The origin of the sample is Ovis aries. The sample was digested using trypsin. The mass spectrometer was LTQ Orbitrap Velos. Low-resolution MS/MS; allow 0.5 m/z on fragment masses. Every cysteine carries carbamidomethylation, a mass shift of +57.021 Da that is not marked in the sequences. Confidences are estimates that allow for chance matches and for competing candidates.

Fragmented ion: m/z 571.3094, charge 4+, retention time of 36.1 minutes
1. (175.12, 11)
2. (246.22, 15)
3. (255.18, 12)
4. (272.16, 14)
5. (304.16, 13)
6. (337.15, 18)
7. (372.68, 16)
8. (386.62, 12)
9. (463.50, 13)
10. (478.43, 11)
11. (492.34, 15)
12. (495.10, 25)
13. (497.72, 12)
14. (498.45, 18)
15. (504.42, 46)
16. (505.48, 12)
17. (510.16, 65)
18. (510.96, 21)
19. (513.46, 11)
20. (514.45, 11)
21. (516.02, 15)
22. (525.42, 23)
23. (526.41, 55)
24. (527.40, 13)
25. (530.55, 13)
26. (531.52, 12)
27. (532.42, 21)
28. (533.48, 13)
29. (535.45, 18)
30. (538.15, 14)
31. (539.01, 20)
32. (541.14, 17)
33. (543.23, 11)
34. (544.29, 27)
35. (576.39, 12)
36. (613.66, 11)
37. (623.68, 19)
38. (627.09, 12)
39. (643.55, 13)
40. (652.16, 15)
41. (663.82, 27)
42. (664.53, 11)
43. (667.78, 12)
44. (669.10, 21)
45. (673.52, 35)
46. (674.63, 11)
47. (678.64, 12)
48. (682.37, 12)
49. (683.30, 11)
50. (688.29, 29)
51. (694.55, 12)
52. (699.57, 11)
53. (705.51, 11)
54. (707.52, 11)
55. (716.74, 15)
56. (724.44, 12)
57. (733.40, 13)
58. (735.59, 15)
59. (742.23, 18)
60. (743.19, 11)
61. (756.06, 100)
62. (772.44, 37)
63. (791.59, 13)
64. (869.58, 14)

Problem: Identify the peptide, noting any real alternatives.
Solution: APQAAHPVPGGPPRPTVNIYSR
Probability: 0.99

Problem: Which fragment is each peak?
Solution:
mz,ion
175.12,y1
492.34,b11++
504.42,y14+++
538.15,y4
576.39,b6
652.16,y5
673.52,b7
674.63,b7 isotope
756.06,y14++
772.44,b8
869.58,b9

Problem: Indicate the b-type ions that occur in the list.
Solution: b6, b7, b8, b9 and b11.

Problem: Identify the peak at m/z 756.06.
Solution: Ion: y14++. m/z: 756.06. Corresponds to the last 14 residues (PGGPPRPTVNIYSR), charge 2+.

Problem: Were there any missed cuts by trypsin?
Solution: None.